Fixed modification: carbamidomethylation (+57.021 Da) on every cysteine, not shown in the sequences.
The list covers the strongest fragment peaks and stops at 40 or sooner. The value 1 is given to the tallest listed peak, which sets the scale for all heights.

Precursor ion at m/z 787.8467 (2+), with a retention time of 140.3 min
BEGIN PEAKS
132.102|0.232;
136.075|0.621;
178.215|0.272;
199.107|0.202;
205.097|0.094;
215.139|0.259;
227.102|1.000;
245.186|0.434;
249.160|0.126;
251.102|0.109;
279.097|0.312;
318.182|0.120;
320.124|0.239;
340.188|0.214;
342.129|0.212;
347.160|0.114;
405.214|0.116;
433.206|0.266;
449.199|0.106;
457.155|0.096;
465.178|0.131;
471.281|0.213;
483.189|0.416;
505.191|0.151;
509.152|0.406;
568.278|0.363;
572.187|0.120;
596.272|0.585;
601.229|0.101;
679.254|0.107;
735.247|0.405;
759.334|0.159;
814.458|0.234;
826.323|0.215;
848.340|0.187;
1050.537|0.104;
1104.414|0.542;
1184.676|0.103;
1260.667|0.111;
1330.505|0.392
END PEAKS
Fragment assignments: 132.102 [y1]; 245.186 [y2]; 471.281 [y4]; 279.097 [b2]; 483.189 [b4]; 596.272 [b5]; 759.334 [b6]; 1104.414 [b9]; 1330.505 [b11]; 465.178 [b4-H2O]; 251.102 [a2]; 568.278 [a5]; 199.107 [int(PE-CO)]; 205.097 [int(FG)]; 227.102 [int(PE)]; 318.182 [int(FGI)]; 320.124 [int(DFG)]; 340.188 [int(PEI)]; 342.129 [int(DPE)]; 433.206 [int(DFGI)]; 449.199 [int(GIYD)]; 457.155 [int(DDPE)]; 509.152 [int(YDDD)]; 136.075 [imm. Y]
Suggested sequence: YDFGIYDDDPEII (0.99)
PTMs: none
Molecular formula: C73H99N13O26
Monoisotopic mass: 1573.6824 Da
Mass error: -2.3 ppm
Intensity explained: 73%
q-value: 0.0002
Protein: DnaJ homolog subfamily C member 10 (DNAJC10, Q8IXB1)
Organism: Homo sapiens
Cleavage: one end was not made by the enzyme

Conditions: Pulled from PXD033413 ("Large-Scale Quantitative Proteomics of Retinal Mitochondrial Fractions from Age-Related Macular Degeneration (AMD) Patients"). This one is from Homo sapiens. Experimental condition: material: retinal pigment epithelium, organelle-enriched fraction; clinical group: early AMD (Minnesota Grading System stage 2). The peptides come from proteins digested with trypsin. MS used: Orbitrap Fusion Lumos.